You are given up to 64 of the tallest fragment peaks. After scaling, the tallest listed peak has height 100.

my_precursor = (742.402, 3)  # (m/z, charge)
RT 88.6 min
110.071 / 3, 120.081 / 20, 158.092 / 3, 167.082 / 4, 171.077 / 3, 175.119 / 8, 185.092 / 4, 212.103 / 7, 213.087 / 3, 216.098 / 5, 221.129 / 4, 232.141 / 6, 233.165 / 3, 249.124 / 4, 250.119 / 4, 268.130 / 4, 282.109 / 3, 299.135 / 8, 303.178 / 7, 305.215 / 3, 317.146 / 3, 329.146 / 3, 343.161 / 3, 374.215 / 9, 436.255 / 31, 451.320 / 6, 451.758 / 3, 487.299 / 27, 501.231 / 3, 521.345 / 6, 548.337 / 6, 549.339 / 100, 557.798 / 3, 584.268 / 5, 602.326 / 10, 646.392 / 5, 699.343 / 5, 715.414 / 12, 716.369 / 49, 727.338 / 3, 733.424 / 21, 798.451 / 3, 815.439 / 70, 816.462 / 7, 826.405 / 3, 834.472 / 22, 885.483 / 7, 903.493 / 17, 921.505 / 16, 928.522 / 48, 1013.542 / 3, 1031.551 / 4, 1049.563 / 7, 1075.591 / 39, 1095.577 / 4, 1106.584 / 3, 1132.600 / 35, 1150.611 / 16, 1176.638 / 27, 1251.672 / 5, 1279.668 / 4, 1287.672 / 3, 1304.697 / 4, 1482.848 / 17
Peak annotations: 120.081 (immonium F) | 158.092 (y1-17) | 167.082 (PS-18 internal) | 175.119 (y1) | 185.092 (PS internal) | 216.098 (SQ internal) | 221.129 (TF-28 internal) | 232.141 (y2) | 249.124 (TF internal) | 299.135 (TSQ-18 internal) | 303.178 (y3) | 305.215 (tag ion) | 317.146 (TSQ internal) | 329.146 (VND internal) | 343.161 (NDL internal) | 374.215 (y4) | 436.255 (b1) | 487.299 (y5) | 501.231 (PSTSQ internal) | 521.345 (a2) | 549.339 (b2) | 602.326 (y6) | 646.392 (b3) | 699.343 (y7-17) | 715.414 (b4-18) | 716.369 (y7) | 733.424 (b4) | 815.439 (y8) | 816.462 (b5-18) | 834.472 (b5) | 903.493 (b6-18) | 921.505 (b6) | 928.522 (y9) | 1031.551 (b7-18) | 1049.563 (b7) | 1075.591 (y10) | 1132.600 (b8-18) | 1150.611 (b8) | 1176.638 (y11) | 1279.668 (b9-18) | 1287.672 (y12-17) | 1304.697 (y12)
Candidate: (+304.21)-MIPSTSQTFLVNDLAAGR
Confidence in the match: very strong, 99%
Close rivals: none found
Formula: C91[13C]7H162N24[15N]2O30S
Monoisotopic mass: 2224.1846 Da
Share of listed intensity explained: 87%
Backbone bonds with an ion: 17 of 17
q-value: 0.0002
Taxon: Rattus norvegicus
Measured neutral mass: 2224.184 Da
Order not fixed by the main ion series: none

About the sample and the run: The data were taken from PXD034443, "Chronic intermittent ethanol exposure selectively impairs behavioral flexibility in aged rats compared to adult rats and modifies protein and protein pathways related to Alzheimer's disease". Material from Rattus norvegicus was analysed. Sample details: material: hippocampus; time: young adult (8 weeks old at start); tmt mix: ethanol gavage and water gavage rats; fraction: 11. Digestion protease: trypsin. MS instrument: Q Exactive HF.